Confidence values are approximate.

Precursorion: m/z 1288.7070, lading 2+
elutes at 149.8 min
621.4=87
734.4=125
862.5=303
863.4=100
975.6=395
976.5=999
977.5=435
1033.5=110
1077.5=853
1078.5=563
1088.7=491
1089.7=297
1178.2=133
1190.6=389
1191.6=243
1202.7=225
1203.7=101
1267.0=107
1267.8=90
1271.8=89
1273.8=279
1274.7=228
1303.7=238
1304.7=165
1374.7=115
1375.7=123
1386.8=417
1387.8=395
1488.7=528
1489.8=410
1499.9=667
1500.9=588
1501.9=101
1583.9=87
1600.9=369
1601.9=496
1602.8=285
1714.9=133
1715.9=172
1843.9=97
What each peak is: y8 = 976.5 | y9 = 1077.5 | y10 = 1190.6 | y11 = 1303.7 | y12 = 1374.7 | y13 = 1488.7 | y14 = 1601.9 | y15 = 1714.9 | b3 = 621.4 | b4 = 734.4 | b5 = 862.5 | b6 = 975.6 | b7 = 1088.7 | b8 = 1202.7 | b9 = 1273.8 | b10 = 1386.8 | b11 = 1499.9 | b12 = 1600.9 | b12-NH3 or y14-H2O = 1583.9 | b5 M+1 = 863.4 | y8 M+1 = 977.5 | y9 M+1 = 1078.5 | b7 M+1 = 1089.7 | y10 M+1 = 1191.6 | b8 M+1 = 1203.7 | b9 M+1 = 1274.7 | y11 M+1 = 1304.7 | y12 M+1 = 1375.7 | b10 M+1 = 1387.8 | y13 M+1 = 1489.8 | b11 M+1 = 1500.9 | y14 M+1 = 1602.8 | y15 M+1 = 1715.9
Candidates, best first:
- [TMTpro]-VGC[Carbamidomethyl]LQLINALITPAEELDFR (prob. 99%)
Theoretical neutral mass: 2575.4004 Da; Error: -0.4 ppm; Explained intensity: 94%; Backbone bonds with an ion: 10 of 19; Protein's organism: Homo sapiens; Measured neutral mass: 2575.399 Da; Order not shown by the fragments: V1-C3, P13-R20

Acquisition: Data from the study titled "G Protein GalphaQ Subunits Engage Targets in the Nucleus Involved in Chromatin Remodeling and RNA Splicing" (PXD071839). Sample from Homo sapiens. The peptides result from digestion with trypsin. Spectra were acquired by CID fragmentation; the instrument was Orbitrap Fusion. Fragment masses are of low resolution, good to about 0.5 m/z.